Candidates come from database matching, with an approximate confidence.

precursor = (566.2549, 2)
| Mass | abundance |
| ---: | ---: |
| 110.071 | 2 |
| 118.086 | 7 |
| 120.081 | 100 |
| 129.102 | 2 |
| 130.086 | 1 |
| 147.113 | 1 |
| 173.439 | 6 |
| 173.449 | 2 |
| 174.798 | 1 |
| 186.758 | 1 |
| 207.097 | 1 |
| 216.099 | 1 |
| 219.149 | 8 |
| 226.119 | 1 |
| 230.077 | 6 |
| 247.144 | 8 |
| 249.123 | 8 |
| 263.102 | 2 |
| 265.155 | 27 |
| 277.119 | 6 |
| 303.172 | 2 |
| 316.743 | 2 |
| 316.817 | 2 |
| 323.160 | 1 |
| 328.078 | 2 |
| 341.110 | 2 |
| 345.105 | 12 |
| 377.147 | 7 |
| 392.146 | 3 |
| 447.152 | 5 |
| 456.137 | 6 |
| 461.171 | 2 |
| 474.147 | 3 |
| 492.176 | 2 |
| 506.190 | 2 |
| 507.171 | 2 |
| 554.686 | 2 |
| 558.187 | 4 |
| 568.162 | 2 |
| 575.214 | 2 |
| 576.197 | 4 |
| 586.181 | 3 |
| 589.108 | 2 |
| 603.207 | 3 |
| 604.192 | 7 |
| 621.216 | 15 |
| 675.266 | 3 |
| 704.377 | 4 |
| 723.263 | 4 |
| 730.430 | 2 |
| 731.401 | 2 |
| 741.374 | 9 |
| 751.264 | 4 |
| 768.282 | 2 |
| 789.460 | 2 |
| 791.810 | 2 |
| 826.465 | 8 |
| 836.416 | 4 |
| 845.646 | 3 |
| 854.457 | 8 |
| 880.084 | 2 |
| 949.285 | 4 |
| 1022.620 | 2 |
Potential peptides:
1. FEDNDFVFV, 99%
Calculated mass: 1130.4920 Da
Bond coverage: 7 of 8
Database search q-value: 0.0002
Organism: Homo sapiens
Neutral mass: 1130.495 Da
Fragment assignments: 118.086 [y1], 120.081 [imm. F], 230.077 [int DN], 247.144 [y2-H2O], 249.123 [a2], 263.102 [int DF], 265.155 [y2], 277.119 [b2], 345.105 [int DND], 377.147 [int NDF], 392.146 [b3], 474.147 [int EDND], 492.176 [int DNDF], 506.190 [b4], 603.207 [b5-H2O], 604.192 [b5-NH3], 621.216 [b5], 751.264 [b6-NH3], 768.282 [b6]

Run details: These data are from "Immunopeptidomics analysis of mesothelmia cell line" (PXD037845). Sample organism: Homo sapiens. The spectra come from peptides that were not subjected to protease digestion. The mass spectrometer used for acquisition was Orbitrap Fusion.